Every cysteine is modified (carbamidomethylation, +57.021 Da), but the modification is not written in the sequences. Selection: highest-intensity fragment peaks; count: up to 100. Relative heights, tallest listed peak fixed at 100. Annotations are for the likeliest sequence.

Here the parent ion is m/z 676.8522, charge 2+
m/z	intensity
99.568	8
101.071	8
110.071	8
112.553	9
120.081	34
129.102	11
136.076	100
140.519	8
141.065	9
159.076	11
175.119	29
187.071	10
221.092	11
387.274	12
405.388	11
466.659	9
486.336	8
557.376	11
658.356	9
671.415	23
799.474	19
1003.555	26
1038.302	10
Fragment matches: {"y1 +R": 175.119, "y3 +LV": 387.274, "y4 +V": 486.336, "y5 +A": 557.376, "y6 +N": 671.415, "y7 +Q": 799.474, "y9 +GF": 1003.555, "b2 +GE": 187.071, "a2": 159.076, "internal YG": 221.092, "imm(Q)": 101.071, "imm(F)": 120.081, "imm(Y)": 136.076}
Best hit: GEYGFQNAVLVR [0.99]
Formula: C61H93N17O18
Error: +1.0 ppm
Share of listed intensity explained: 77%
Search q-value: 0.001
Cleavage: one end was not made by the enzyme

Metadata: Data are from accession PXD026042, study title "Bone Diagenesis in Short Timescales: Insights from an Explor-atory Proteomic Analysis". Organism of origin: Rattus rattus. Experimental condition: material: limb bone; extract: acid-insoluble guanidine hydrochloride extract. The sample was digested using trypsin. MS instrument: Q Exactive HF.